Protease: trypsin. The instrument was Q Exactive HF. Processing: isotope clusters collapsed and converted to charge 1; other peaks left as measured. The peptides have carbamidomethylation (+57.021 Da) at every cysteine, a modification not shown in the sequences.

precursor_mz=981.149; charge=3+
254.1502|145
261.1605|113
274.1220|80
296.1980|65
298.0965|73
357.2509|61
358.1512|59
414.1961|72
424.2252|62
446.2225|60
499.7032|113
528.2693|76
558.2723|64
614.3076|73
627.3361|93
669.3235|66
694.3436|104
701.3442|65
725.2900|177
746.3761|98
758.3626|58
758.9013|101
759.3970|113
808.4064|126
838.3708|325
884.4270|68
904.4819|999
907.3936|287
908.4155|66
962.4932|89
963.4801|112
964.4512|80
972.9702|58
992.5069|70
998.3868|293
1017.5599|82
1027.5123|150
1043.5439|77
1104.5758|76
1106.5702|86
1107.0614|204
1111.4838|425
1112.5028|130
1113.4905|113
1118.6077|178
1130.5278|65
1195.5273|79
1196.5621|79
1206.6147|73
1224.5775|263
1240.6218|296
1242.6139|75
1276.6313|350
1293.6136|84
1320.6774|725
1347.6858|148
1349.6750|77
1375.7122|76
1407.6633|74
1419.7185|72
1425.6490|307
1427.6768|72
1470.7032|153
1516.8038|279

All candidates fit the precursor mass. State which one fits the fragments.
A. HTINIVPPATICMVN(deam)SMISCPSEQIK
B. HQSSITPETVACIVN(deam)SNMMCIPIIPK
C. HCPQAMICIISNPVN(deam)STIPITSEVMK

C, that is, HCPQAMICIISNPVN(deam)STIPITSEVMK. b and y ion matches: 0 for A, 1 for B and 16 for C.

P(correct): 85%
Fragment matches: 274.12: IC internal | 298.10: b_2 | 499.70: b_8²⁺ | 528.27: PITSE internal | 627.34: PITSEV internal | 694.34: y_6 | 725.29: b_6 | 758.90: y_14²⁺ | 759.40: y_14²⁺+i | 838.37: b_7 | 904.48: y_8 | 998.39: b_8 | 1017.56: y_9 | 1043.54: y_19-H2O²⁺ | 1111.48: b_9 | 1118.61: y_10 | 1224.58: b_10 | 1293.61: b_11-H2O | 1320.68: y_12 | 1419.72: y_13 | 1425.65: b_12 | 1516.80: y_14